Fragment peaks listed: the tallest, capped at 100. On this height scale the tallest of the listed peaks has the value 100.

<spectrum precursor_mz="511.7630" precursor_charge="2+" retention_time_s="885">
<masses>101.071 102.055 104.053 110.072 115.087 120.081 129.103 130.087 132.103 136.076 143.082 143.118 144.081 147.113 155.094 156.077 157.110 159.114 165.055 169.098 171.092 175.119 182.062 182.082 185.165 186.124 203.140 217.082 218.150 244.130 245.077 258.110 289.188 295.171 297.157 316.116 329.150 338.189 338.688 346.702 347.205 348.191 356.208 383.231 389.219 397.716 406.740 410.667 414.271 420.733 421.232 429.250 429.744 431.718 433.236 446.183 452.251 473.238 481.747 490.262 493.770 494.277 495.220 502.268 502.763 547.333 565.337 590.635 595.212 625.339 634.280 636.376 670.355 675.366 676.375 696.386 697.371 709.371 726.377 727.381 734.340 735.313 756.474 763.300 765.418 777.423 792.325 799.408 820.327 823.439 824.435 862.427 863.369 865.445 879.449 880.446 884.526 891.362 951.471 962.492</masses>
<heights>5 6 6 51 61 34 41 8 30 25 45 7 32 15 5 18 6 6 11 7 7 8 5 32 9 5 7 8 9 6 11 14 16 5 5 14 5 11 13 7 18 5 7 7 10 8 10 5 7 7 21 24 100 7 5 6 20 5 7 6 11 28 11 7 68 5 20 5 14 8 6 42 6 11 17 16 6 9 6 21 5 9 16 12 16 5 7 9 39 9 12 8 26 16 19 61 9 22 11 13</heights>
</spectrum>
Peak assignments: 502.763 -> p-18^2 | 880.446 -> y8 | 115.087 -> a2 | 143.082 -> b2 | 636.376 -> y6 | 129.103 -> y1-18 | 136.076 -> imm(Y) | 452.251 -> y4 | 565.337 -> y5 | 289.188 -> y3 | 765.418 -> y7 | 147.113 -> y1 | 258.110 -> b3 | 316.116 -> int ADE | 218.150 -> y2 | 130.087 -> y1-17 | 862.427 -> y8-18 | 431.718 -> y8-18^2 | 102.055 -> imm(E) | 348.191 -> int ALY | 734.340 -> b7
ID: AADEALYAAK
Match probability: 0.99
Backbone bonds with an ion: 8 of 9
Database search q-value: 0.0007
Order not shown by the fragments: none

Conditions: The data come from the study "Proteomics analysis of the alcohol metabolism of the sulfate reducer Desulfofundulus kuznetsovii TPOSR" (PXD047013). Material from Desulfofundulus sp. TPOSR was analysed. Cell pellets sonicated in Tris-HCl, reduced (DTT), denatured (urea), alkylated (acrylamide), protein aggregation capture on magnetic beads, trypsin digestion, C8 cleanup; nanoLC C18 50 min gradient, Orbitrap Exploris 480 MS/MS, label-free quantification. Experimental condition: strain: TPOSR (DSM 110707); genome: GCF_011393055.1; material: cells; treatment: methanol (20 mM) as electron donor; time: mid-exponential phase. Digestion was done with trypsin. Fragment spectra were generated by HCD and measured on Orbitrap Exploris 480.